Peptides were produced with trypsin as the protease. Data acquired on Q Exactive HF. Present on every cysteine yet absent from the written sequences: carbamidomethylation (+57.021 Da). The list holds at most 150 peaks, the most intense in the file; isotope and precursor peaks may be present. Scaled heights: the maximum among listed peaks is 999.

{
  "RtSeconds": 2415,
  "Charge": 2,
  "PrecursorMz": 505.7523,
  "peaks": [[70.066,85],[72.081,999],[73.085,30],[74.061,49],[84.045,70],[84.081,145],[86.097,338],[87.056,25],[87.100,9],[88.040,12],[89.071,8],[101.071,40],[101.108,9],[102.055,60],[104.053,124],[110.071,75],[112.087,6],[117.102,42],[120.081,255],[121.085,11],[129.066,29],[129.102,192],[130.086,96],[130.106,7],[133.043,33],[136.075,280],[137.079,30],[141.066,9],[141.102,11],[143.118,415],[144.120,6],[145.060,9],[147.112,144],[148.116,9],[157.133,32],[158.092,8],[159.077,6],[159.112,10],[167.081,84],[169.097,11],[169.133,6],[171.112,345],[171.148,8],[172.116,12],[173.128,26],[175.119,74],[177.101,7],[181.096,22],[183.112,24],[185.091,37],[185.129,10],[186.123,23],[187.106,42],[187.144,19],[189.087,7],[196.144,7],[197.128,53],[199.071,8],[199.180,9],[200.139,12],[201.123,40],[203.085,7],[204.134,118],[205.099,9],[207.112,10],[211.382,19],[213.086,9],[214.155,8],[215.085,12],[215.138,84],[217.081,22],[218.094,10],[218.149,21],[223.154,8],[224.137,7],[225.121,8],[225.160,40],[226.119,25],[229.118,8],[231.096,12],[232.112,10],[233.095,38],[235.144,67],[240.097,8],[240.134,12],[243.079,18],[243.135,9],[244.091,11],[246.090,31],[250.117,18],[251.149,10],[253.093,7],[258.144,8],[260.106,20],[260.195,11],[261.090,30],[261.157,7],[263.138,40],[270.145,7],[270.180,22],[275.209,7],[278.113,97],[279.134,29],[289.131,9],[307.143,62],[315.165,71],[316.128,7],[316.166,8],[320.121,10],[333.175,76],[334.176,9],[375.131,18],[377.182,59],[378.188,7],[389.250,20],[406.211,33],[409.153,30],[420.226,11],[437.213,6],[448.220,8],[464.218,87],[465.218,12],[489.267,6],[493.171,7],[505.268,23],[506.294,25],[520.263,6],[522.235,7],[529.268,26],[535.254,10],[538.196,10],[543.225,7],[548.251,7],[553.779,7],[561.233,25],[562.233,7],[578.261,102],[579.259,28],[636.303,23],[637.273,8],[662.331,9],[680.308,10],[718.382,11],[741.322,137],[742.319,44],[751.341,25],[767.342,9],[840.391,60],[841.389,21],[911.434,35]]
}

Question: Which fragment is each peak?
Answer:
immonium V: 72.081
immonium V isotope: 73.085
immonium E-H2O: 84.045
immonium K-NH3: 84.081
immonium N: 87.056
immonium K: 101.108
immonium E: 102.055
immonium M: 104.053
y1-H2O: 129.102
y1-NH3: 130.086
y1-H2O isotope: 130.106
immonium Y: 136.075
immonium Y isotope: 137.079
a2: 143.118
a2 isotope: 144.120
y1: 147.112
y1 isotope: 148.116
b2: 171.112
b2 isotope: 172.116
y2-H2O: 186.123
y2-NH3: 187.106
y2: 204.134
int. NM-CO: 218.094
int. ME-CO: 233.095
int. VY-CO: 235.144
int. ME-H2O: 243.079
int. NM: 246.090
int. YN-CO: 250.117
int. ME: 261.090
int. VY: 263.138
b3: 270.180
int. YN: 278.113
y3-H2O: 315.165
y3-H2O isotope: 316.166
y3: 333.175
int. AVY: 334.176
int. NME: 375.131
int. VYN: 377.182
int. VYN isotope: 378.188
int. YNM: 409.153
int. AVYN: 448.220
y4: 464.218
y4 isotope: 465.218
int. YNME: 538.196
y5-NH3: 561.233
y5-NH3 isotope: 562.233
y5: 578.261
y5 isotope: 579.259
y6: 741.322
y6 isotope: 742.319
y7: 840.391
y7 isotope: 841.389
y8: 911.434

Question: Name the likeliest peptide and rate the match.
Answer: VAVYNMEGK (0.99)

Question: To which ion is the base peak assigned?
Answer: The ion observed at m/z 72.081 is immonium V. It represents the immonium ion of valine.